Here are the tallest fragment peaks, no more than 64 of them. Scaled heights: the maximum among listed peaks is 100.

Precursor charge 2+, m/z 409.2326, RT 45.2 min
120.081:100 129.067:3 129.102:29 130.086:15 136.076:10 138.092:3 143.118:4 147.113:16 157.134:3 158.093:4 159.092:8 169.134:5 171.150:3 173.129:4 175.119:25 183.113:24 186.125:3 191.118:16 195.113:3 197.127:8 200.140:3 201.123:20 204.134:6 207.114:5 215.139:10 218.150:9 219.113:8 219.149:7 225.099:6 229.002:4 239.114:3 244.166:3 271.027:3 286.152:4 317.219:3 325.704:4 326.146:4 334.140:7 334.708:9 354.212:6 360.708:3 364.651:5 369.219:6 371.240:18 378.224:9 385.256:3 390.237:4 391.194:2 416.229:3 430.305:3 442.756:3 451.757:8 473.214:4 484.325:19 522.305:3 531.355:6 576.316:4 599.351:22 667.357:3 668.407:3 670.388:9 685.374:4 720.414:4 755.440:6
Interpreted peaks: 120.081 -> imm F, 158.093 -> y1-NH3, 169.134 -> internal-PV-CO, 175.119 -> y1, 191.118 -> a2, 197.127 -> internal-PV, 219.113 -> b2, 334.140 -> b3, 354.212 -> y3-NH3, 371.240 -> y3, 484.325 -> y4, 599.351 -> y5, 670.388 -> y6
Suggested sequence: FADIPVR (highly likely)
PTMs: none
Explained intensity: 44%
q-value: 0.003
From protein: Mitochondrial outer membrane protein (SEUCBS140593_000782, A0ABP0ASQ5)
Location: 108-114
Measured neutral mass: 816.451 Da

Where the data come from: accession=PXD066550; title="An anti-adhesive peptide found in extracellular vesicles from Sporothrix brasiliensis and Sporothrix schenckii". Species of origin: Sporothrix sp. The proteins were cleaved with trypsin. The peptide ions were fragmented by HCD; the mass spectrometer was Orbitrap Exploris 480.